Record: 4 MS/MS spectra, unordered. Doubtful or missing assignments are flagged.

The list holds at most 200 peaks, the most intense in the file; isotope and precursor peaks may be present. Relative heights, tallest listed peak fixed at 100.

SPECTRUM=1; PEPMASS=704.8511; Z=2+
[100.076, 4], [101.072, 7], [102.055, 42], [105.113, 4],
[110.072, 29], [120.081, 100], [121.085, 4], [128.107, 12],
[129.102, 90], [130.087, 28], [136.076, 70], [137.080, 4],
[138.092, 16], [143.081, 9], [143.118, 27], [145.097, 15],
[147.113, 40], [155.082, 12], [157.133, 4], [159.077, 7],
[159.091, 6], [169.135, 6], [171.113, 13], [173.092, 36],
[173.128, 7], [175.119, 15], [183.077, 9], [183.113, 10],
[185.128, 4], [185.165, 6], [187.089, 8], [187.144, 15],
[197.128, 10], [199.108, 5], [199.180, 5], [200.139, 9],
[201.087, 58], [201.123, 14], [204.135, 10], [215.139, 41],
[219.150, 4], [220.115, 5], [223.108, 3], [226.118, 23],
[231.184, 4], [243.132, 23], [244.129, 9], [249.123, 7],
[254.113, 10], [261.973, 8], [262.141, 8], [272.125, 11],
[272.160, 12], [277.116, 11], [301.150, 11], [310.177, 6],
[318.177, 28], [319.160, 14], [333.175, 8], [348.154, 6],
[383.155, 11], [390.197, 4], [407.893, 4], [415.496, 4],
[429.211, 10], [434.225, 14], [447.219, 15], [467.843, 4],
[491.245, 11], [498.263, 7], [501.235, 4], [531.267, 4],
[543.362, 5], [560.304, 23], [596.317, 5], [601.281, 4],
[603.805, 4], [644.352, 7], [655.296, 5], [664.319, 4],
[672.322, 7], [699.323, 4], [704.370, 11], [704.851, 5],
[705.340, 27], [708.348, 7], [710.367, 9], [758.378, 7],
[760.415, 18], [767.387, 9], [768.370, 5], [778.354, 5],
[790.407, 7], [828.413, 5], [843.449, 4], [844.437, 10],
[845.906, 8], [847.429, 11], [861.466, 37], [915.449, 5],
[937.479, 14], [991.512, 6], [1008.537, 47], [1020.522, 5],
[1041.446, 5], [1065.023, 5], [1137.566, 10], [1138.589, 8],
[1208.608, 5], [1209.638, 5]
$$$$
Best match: unknown

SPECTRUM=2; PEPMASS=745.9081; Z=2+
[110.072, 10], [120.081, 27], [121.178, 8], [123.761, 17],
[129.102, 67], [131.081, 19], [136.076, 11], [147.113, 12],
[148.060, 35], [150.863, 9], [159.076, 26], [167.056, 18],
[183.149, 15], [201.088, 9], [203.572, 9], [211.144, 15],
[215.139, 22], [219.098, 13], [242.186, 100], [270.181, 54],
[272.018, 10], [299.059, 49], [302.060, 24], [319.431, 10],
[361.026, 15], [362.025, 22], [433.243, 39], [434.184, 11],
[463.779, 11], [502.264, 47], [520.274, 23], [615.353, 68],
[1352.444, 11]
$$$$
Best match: [+57.0215]-VLYSLPITIQSAE
P(correct): 75%
Marked peaks:
- y1, 148.060
- y2, 219.098
- y4, 434.184
- b2, 270.181
- b3, 433.243
- b4, 520.274
- y2-H2O, 201.088
- b4-H2O, 502.264
- b5-H2O, 615.353
- a1, 129.102
- a2, 242.186
- int. SA-CO, 131.081
- int. SA, 159.076
- int. LP-CO, 183.149
- int. LP, 211.144
- int. IT, 215.139
- Imm-Y, 136.076

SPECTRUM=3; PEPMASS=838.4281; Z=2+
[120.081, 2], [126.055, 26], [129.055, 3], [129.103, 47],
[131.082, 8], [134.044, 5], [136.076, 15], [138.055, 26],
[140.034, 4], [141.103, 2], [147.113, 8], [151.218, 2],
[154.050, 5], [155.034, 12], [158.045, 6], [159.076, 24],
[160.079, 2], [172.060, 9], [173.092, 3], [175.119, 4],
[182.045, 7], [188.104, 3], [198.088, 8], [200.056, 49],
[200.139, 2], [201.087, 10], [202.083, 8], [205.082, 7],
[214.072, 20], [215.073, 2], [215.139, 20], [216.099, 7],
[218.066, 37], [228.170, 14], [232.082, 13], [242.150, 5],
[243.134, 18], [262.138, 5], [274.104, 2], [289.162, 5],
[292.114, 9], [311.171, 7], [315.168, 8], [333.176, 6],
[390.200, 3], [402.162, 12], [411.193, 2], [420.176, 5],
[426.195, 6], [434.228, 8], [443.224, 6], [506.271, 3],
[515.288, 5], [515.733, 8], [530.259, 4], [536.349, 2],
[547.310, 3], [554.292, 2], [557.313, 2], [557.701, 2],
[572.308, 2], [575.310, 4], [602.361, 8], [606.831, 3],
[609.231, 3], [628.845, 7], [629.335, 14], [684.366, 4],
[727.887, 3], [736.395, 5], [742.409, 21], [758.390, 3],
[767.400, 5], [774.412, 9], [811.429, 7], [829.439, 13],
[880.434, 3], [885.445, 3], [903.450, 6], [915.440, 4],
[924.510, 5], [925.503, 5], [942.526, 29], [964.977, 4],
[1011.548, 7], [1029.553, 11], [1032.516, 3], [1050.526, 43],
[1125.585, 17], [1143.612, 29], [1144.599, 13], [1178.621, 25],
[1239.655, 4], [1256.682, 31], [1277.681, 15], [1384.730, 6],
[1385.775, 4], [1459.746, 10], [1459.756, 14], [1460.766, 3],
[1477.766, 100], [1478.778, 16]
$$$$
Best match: KVGNTELSISNLQSAD
P(correct): 99%
Precursor mass error: -0.5 ppm
Explained intensity: 28%
Bond coverage: 11 of 15
Species: Flavobacterium johnsoniae
Marked peaks:
- y1, 134.044
- y2, 205.082
- y3, 292.114
- y4, 420.176
- b2, 228.170
- b6, 629.335
- b7, 742.409
- b8, 829.439
- b9, 942.526
- b10, 1029.553
- b10++, 515.288
- b11, 1143.612
- b11++, 572.308
- b12, 1256.682
- b12++, 628.845
- b13, 1384.730
- b14++, 736.395
- y3-H2O, 274.104
- y4-H2O, 402.162
- b8-H2O, 811.429
- b9-H2O, 924.510
- b9-NH3, 925.503
- b10-H2O, 1011.548
- b10-H2O++, 506.271
- b11-H2O, 1125.585
- b12-NH3, 1239.655
- b13-NH3++, 684.366
- b14-NH3++, 727.887
- int. ISN, 315.168
- int. SNLQ, 443.224

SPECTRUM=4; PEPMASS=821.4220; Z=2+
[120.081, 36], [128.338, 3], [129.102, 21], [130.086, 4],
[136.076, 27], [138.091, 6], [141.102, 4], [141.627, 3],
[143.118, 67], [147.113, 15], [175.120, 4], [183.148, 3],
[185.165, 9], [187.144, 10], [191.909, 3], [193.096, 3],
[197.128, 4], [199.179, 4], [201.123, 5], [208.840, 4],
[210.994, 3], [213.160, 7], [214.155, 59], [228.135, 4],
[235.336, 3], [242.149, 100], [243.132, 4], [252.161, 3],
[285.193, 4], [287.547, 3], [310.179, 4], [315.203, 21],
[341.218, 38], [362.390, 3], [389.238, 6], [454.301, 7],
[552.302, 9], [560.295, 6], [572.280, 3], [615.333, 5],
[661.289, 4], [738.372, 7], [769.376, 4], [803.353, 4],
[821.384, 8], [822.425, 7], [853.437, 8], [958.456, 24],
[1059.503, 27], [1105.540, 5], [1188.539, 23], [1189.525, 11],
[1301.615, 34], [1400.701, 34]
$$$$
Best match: [+57.0215]-IAVLETGYADYLEK
P(correct): 70%
Marked peaks:
- y1, 147.113
- y3, 389.238
- y4, 552.302
- y6, 738.372
- y8, 958.456
- y9, 1059.503
- y10, 1188.539
- y11, 1301.615
- y12, 1400.701
- b2, 242.149
- b3, 341.218
- b4, 454.301
- y1-H2O, 129.102
- y1-NH3, 130.086
- a1, 143.118
- a2, 214.155
- int. VL-CO, 185.165
- int. VL, 213.160
- int. LE, 243.132
- Imm-Y, 136.076

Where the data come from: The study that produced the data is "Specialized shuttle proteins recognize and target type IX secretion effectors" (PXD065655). Sampled organism(s): Flavobacterium johnsoniae. Protease for the digest: trypsin. Spectrometer: Q Exactive Plus. Fragment peaks have been charge-reduced to 1+ wherever their charge could be determined.